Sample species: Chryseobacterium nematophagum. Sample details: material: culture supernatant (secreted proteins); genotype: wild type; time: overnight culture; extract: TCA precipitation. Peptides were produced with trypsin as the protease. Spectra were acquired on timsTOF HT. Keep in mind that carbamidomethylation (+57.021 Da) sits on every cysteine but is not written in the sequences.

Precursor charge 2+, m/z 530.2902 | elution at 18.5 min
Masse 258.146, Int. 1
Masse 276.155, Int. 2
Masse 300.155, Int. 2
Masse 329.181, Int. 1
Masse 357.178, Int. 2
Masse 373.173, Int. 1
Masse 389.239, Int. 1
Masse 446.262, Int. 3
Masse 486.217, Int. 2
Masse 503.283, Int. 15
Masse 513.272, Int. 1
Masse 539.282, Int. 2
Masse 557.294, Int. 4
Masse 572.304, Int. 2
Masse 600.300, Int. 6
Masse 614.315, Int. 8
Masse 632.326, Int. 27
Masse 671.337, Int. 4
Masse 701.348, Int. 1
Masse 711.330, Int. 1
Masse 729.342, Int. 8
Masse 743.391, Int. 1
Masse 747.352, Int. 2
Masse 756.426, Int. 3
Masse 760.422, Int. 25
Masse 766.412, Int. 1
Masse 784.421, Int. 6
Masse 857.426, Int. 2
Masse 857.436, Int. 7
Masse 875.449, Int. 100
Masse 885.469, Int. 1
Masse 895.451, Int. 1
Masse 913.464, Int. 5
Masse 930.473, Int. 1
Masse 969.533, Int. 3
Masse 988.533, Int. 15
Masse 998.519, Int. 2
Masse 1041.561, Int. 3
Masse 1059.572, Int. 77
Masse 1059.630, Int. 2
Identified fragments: 258.146 (y2-H2O) | 276.155 (y2) | 300.155 (b3) | 357.178 (internal EGGL) | 373.173 (internal DKE) | 389.239 (y3) | 446.262 (y4) | 503.283 (y5) | 539.282 (b5-H2O) | 557.294 (b5) | 614.315 (b6) | 632.326 (y6) | 671.337 (b7) | 743.391 (y7-NH3) | 756.426 (a8) | 760.422 (y7) | 766.412 (b8-H2O) | 784.421 (b8) | 857.436 (y8-H2O) | 875.449 (y8) | 885.469 (a9) | 895.451 (b9-H2O) | 913.464 (b9) | 988.533 (y9) | 1059.572 (precursor)
Putative peptide: AIDKEGGLEK (almost certain, 99%)
Error: +4.8 ppm; Bonds covered: 9 of 9; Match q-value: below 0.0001; Species: Chryseobacterium nematophagum; Precursor neutral mass: 1058.566 Da; Stretches of unproven order: none